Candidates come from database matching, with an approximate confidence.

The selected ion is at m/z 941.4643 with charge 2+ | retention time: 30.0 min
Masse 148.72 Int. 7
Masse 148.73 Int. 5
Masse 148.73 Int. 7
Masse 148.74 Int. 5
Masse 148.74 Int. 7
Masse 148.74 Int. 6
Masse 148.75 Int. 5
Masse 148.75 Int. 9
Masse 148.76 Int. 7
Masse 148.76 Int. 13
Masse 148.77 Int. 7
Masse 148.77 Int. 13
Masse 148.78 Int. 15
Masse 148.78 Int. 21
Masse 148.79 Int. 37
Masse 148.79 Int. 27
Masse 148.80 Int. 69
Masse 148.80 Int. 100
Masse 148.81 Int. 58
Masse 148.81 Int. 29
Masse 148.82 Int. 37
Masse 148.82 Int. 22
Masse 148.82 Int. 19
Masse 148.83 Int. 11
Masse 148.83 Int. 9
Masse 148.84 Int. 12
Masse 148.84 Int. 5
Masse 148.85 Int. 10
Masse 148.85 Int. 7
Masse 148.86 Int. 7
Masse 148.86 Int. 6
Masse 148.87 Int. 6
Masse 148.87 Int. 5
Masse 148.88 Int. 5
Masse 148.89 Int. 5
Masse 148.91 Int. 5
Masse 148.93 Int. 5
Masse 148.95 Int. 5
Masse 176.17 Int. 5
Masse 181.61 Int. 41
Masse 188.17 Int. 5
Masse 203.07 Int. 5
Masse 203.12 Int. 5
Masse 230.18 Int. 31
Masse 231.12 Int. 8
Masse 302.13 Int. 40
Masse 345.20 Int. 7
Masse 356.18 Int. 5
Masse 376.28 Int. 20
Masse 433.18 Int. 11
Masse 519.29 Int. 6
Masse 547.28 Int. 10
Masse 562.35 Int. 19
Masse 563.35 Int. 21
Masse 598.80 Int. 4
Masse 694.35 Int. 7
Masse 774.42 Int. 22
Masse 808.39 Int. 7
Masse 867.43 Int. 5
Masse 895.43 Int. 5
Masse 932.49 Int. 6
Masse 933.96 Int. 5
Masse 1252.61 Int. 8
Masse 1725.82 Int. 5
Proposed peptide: SDVMVVGFDGTPDGEK[TMT6plex], moderate, 70%
Precursor neutral mass: 1880.914 Da
Peak assignments:
- b2, 203.07
- b3, 302.13
- y1, 376.28
- b4, 433.18
- y3, 562.35
- y5, 774.42
- y7, 932.49

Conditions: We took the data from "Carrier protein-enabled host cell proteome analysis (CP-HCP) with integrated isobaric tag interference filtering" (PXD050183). The sample comes from Escherichia coli. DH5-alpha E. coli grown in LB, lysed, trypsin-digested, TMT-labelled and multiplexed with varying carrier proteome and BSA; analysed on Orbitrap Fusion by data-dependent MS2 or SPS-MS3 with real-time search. The sample: strain: DH5-alpha; material: cell lysate digest; medium: LB broth. Digestion: trypsin. Instrument used: Orbitrap Fusion. Fragmentation used: HCD.